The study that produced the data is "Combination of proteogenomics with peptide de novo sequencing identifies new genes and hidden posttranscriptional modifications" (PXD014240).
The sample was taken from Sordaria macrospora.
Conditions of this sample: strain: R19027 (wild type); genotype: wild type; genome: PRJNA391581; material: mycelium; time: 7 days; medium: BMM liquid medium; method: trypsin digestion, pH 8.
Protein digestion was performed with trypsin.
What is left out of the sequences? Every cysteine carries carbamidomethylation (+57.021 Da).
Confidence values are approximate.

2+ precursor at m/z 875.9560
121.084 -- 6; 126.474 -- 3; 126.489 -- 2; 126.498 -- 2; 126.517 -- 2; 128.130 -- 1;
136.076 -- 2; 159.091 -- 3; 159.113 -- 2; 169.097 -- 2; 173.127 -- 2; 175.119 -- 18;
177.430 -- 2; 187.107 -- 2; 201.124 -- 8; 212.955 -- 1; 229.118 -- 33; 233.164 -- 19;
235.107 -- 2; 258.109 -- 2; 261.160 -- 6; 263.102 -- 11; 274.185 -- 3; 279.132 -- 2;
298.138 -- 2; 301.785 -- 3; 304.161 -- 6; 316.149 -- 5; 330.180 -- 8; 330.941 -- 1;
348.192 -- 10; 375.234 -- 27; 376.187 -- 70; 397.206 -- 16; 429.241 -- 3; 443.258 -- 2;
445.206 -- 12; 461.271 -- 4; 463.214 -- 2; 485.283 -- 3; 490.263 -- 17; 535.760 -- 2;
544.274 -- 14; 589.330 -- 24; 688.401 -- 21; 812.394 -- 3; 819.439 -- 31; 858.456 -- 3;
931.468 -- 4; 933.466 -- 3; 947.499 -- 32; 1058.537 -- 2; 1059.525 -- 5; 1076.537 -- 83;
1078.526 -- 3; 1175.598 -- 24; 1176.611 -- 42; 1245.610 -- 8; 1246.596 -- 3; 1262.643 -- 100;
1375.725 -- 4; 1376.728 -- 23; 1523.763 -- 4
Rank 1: IDFISVEQMVVDTVR
Certainty: 0.99
Modifications: none | Formula: C77H127N19O25S | Theoretical neutral mass: 1749.8971 Da | Precursor error: +0.2 ppm | Share of listed intensity explained: 75% | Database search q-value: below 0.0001 | Source protein: NAD-dependent epimerase/dehydratase domain-containing protein (SMACR_04076, A0A8S8ZKU8) | Position in protein: 328-342 | Order not fixed by the main ion series: I1-D2
Peak labels: 1262.643 y11, 1076.537 y9, 376.187 b3, 229.118 b2, 947.499 y8, 819.439 y7, 375.234 y3, 589.330 y5, 1175.598 y10, 688.401 y6, 233.164 int(FI-CO), 175.119 y1, 490.263 y4, 263.102 int(DF), 348.192 a3, 1245.610 y11-NH3, 201.124 a2, 261.160 int(FI), 1059.525 y9-NH3, 316.149 int(SVE), 1375.725 y12, 274.185 y2, 187.107 int(SV), 1058.537 y9-H2O, 235.107 int(DF-CO), 298.138 int(SVE-H2O), 258.109 int(EQ), 159.113 int(SV-CO), 169.097 int(SV-H2O)